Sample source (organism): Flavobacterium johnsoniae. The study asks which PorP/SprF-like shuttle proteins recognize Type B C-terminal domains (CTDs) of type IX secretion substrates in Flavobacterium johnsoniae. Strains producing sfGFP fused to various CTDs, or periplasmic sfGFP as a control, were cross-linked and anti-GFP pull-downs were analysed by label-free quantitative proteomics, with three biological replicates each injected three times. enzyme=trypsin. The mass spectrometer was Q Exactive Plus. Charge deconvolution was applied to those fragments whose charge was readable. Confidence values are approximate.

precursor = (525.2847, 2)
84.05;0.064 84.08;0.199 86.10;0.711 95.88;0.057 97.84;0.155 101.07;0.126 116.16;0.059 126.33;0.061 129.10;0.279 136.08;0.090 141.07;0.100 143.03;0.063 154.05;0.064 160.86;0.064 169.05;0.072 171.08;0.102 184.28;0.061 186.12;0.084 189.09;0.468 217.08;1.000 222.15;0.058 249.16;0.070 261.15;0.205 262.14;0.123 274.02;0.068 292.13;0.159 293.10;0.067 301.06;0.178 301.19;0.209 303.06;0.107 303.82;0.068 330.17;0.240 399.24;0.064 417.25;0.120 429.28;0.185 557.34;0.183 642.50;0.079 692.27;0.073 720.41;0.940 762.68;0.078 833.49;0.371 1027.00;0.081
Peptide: SEIYQKPK[Carbamidomethyl]
Confidence: 30%
Other possibilities: SEIYQK[Carbamidomethyl]PK, probability 10%
Matched peaks (first sequence):
m/z 84.05: imm(E-H2O)
m/z 84.08: imm(K-NH3)
m/z 86.10: imm(L/I)
m/z 101.07: imm(Q)
m/z 136.08: imm(Y)
m/z 186.12: y1-H2O
m/z 189.09: a2
m/z 217.08: b2
m/z 292.13: internal YQ
m/z 301.19: y2
m/z 330.17: b3
m/z 417.25: y6²⁺
m/z 429.28: y3
m/z 557.34: y4
m/z 720.41: y5
m/z 833.49: y6